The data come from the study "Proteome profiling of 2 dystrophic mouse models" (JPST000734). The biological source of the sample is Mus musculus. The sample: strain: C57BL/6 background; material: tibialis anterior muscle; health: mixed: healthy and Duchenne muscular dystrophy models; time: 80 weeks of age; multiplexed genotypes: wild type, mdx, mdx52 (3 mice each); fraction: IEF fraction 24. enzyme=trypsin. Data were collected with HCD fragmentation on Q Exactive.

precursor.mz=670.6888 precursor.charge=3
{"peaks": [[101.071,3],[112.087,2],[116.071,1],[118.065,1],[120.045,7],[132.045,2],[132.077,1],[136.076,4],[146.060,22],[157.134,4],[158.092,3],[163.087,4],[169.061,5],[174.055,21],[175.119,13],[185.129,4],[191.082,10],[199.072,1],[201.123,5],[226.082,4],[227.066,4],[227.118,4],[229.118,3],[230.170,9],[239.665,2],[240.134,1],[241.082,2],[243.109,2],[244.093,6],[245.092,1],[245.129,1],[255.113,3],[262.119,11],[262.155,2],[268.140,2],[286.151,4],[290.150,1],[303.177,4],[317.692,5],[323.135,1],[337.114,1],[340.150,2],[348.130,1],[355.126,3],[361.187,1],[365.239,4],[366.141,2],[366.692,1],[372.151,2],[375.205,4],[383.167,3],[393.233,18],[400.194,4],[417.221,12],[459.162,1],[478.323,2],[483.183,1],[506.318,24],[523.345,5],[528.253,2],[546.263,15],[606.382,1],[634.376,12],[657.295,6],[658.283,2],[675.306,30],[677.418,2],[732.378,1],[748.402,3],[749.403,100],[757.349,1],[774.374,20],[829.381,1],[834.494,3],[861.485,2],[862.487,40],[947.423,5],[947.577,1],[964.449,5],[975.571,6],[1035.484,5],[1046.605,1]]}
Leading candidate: (tmt)-YLQDLLAW(kyn)VEENQR
P(correct): 90%
Molecular formula: C87[13C]4H141N22[15N]O28; Error: +1.2 ppm; Bonds covered: 13 of 13; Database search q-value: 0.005; Source protein: Plectin (Plec, Q9QXS1); Position in protein: 669-682; Taxon: Mus musculus; Order not fixed by the main ion series: none
Matched peaks: {"b(4)": 749.403, "b(5)": 862.487, "y(5)": 675.306, "b(2)": 506.318, "y(6)": 774.374, "b(1)": 393.233, "y(4)": 546.263, "y(1)": 175.119, "y(3)": 417.221, "b(3)": 634.376, "internal-AW(kyn)": 262.119, "intact tag": 230.170, "y(5)-H2O": 657.295, "internal-QD": 244.093, "b(6)": 975.571, "y(8)": 1035.484, "y(7)-NH3": 947.423, "y(7)": 964.449, "internal-DL-CO": 201.123, "internal-LA-CO": 157.134, "y(2)": 303.177, "internal-LAW(kyn)": 375.205, "imm. Y": 136.076, "a(1)": 365.239, "y(2)-NH3": 286.151, "y(3)-NH3": 400.194, "internal-LA": 185.129, "y(1)-NH3": 158.092, "internal-DL": 229.118, "a(5)": 834.494, "imm. Q": 101.071, "y(4)-H2O": 528.253, "internal-W(kyn)V-CO": 262.155, "internal-NQ": 243.109, "y(5)-NH3": 658.283, "a(2)": 478.323, "imm. R-NH3": 112.087, "internal-ENQ": 372.151, "internal-W(kyn)V": 290.150, "a(3)": 606.382, "y(6)-NH3": 757.349, "internal-AW(kyn)V": 361.187, "b(7)": 1046.605, "b(4)-NH3": 732.378, "a(6)": 947.577}